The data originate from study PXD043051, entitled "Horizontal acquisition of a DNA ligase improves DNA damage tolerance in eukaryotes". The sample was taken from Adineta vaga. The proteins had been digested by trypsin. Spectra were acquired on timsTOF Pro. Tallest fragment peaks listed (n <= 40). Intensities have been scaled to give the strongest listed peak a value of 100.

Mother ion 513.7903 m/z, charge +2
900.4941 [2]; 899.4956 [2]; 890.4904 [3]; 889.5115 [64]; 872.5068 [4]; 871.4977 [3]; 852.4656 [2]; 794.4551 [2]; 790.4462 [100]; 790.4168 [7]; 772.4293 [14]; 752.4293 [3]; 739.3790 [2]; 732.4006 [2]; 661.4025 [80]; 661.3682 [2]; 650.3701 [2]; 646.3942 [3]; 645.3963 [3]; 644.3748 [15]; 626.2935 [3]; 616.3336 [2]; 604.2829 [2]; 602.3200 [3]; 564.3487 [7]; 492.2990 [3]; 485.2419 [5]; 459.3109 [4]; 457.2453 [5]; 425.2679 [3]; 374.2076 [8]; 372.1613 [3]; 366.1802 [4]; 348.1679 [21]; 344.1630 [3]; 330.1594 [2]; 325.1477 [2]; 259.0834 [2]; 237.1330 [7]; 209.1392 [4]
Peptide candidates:
  HVEPYILR | 0.99
PTMs: none; Calculated mass: 1025.5658 Da; Error: +0.2 ppm; Explained intensity: 82%; Bond coverage: 7 of 7; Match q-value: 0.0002; Order not fixed by the main ion series: none
Assignments: a2 at 209.14 | b2 at 237.13 | b3-H2O at 348.17 | b3 at 366.18 | int(PYI) at 374.21 | y4 at 564.35 | b5 at 626.29 | y5-NH3 at 644.37 | y5 at 661.40 | b6 at 739.38 | y6-H2O at 772.43 | y6 at 790.45 | b7 at 852.47 | y7-H2O at 871.50 | y7 at 889.51